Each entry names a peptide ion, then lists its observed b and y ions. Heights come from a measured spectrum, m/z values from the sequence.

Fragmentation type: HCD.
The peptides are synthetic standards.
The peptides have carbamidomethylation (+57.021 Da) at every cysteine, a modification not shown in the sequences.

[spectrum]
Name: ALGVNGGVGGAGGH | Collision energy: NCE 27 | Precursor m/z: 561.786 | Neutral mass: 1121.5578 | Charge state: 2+
185.128/30% b2
242.150/49% b3
270.120/11% y3
341.218/23% b4
391.681/11% y10^2
398.178/9% y5
455.200/56% y6
455.261/9% b5
469.726/16% y12^2
526.268/12% y13^2
611.290/19% y8
668.311/42% y9
782.354/100% y10
881.422/11% y11
938.444/45% y12

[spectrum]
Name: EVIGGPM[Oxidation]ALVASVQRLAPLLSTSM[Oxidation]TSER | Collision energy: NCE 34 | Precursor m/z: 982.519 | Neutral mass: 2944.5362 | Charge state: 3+
175.119/25% y1
229.118/100% b2
304.162/4% y2
342.202/6% b3
391.194/7% y3
399.224/6% b4
456.245/3% b5
492.241/8% y4
619.308/9% y11^2
639.277/3% y5
726.309/4% y6
771.371/5% b8
789.419/4% y14^2
827.356/9% y7
853.449/9% y15^2
902.983/7% y16^2
903.501/10% b18^2
914.388/11% y8
946.499/23% y17^2
982.018/62% y18^2
983.523/12% b10
1027.472/14% y9
1031.552/72% y19^2
1088.094/47% y20^2
1123.612/35% y21^2
1140.557/7% y10
1197.130/7% y22^2
1237.609/38% y11
1245.656/13% y23^2
1274.167/8% y24^2
1302.678/25% y25^2
1308.646/5% y12
1359.220/9% y26^2
1421.730/4% y13

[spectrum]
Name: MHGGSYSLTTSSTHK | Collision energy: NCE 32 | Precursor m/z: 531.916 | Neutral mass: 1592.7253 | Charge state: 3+
147.113/35% y1
269.107/44% b2
284.172/20% y2
330.669/13% y6^2
360.642/8% b7^2
381.193/33% y7^2
437.735/7% y8^2
467.708/15% b9^2
470.182/9% b5
472.251/16% y4
481.251/9% y9^2
559.283/66% y5
633.245/12% b6
660.331/100% y6
663.320/13% y13^2
720.277/59% b7
731.850/12% y14^2
761.379/98% y7
833.361/21% b8
874.463/10% y8

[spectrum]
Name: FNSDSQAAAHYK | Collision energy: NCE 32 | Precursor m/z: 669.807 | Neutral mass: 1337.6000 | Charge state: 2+
147.113/13% y1
262.119/83% b2
310.176/37% y2
349.151/13% b3
438.222/5% y8^2
447.235/50% y3
464.178/8% b4
495.736/4% y9^2
518.272/36% y4
539.252/17% y10^2
551.210/3% b5
589.309/46% y5
596.273/19% y11^2
660.346/64% y6
679.268/2% b6
750.305/4% b7
788.405/18% y7
821.342/1% b8
875.437/60% y8
892.380/2% b9
990.464/39% y9
1029.438/6% b10
1077.496/100% y10
1191.539/15% y11